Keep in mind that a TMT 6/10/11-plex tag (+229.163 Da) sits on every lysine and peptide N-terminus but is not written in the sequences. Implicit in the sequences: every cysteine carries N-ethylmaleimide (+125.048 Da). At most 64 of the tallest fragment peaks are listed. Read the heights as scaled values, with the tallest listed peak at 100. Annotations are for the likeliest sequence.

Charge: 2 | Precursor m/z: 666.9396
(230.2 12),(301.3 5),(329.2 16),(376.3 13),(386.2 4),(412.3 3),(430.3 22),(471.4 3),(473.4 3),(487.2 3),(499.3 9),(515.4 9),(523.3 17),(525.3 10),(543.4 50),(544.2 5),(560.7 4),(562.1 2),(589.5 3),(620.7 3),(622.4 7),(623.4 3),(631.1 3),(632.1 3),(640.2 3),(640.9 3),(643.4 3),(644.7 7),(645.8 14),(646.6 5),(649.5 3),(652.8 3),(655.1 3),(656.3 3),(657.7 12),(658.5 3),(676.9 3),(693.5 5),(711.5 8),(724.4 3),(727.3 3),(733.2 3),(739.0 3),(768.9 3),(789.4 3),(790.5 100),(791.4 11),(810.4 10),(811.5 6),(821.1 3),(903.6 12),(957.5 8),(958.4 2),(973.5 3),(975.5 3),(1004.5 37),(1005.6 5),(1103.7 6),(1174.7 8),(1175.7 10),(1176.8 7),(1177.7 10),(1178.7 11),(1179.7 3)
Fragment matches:
790.5,y5
543.4,b3
1004.5,y7
430.3,b2
329.2,b1
376.3,y1
657.7,prec-H2O^2+
903.6,y6
791.4,y5 isotope
525.3,b3-H2O
515.4,a3
957.5,b7
622.4,b4-H2O
544.2,b3 isotope
301.3,a1
1005.6,y7 isotope
693.5,y4
412.3,b2-H2O
471.4,y2-H2O
623.4,b4-H2O isotope
958.4,b7 isotope
Match: VTIPFGIK - 0.98
Modifications: only the fixed ones
Precursor error: +4.8 ppm
Protein match: Tip-associated protein (Nxf3, Q4ZGD9)
Protein's organism: Mus musculus
Neutral mass: 1331.865 Da
Order taken from the database: F5-I7

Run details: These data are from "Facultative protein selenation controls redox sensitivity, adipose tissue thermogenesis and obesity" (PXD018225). Species sampled: Mus musculus. Digestion: trypsin. The instrument was LTQ Orbitrap Velos, and the fragmentation method was CID. MS2 resolution: low (0.5 m/z tolerance).